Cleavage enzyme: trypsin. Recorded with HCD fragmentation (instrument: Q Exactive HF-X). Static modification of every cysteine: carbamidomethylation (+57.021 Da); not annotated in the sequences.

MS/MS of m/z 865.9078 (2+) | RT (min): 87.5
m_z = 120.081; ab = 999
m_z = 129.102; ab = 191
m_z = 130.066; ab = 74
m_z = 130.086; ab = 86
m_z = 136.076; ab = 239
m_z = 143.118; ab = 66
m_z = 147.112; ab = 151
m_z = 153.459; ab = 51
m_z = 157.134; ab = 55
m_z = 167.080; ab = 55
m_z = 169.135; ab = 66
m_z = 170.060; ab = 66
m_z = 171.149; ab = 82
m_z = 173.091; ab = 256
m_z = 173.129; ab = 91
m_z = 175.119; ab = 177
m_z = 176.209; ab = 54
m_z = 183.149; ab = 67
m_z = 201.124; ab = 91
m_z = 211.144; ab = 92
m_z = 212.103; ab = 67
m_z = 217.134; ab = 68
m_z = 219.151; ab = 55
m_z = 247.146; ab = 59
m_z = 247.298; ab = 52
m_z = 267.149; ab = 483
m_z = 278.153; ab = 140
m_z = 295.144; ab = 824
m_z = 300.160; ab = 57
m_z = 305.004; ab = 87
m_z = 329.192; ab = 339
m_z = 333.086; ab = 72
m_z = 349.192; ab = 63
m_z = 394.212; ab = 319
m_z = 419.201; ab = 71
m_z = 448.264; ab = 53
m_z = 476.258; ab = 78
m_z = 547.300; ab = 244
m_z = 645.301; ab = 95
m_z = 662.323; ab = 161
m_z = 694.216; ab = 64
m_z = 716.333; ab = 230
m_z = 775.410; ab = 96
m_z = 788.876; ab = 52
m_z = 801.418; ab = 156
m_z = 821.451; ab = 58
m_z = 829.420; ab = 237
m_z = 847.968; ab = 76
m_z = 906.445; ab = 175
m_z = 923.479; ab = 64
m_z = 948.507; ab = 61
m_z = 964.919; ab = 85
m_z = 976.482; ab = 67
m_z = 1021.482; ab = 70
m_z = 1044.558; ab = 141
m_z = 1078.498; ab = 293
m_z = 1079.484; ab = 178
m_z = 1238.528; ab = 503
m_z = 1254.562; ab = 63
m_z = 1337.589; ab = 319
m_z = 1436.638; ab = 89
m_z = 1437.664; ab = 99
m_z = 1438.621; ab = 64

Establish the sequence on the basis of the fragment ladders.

The precursor has m/z 865.9078 and charge 2+, which gives a neutral mass of 1729.801 Da.

From a start of water plus a proton (19.018), the y ions read from the C-terminal end:
y1 175.119: +156.101 = R
y3 329.192: +154.073 = a gap, perhaps G + P
y4 476.258: +147.066 = F
y5 547.300: +71.042 = A
y6 662.323: +115.023 = D
y7 775.410: +113.087 = L/I
y8 906.445: +131.035 = M
y9 1021.482: +115.037 = D
y10 1078.498: +57.016 = G
y11 1238.528: +160.030 = C(+57.02)
y12 1337.589: +99.061 = V
y13 1436.638: +99.049 = V
From the last y ion to the whole peptide (MH+): 294.17 = an open gap

b ladder (N-terminus first), start = proton (1.007):
b2 295.144: +294.137 = a gap consistent with F + F
b3 394.212: +99.068 = V

Sequence with mass gaps: [294.137 Da]VVCGDMLDAF[154.073 Da]R. Mass does not tell L from I, so L stands for either.

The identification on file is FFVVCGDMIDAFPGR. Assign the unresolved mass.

The gap of 294.137 is FF, calculated 294.137.
The gap of 154.073 is PG, calculated 154.074.
Its calculated mass is 1729.796 Da, and the precursor gives 1729.801.

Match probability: 99%
Identified fragments: y1 175.12 | y3 329.19 | y4 476.26 | y5 547.30 | y6 662.32 | y7 775.41 | y8 906.45 | y9 1021.48 | y10 1078.50 | y11 1238.53 | y12 1337.59 | y13 1436.64 | b2 295.14 | b3 394.21 | y6-NH3 645.30 | a2 267.15 | int FV-CO 219.15 | int FV 247.15 | int CGD 333.09 | Imm-F 120.08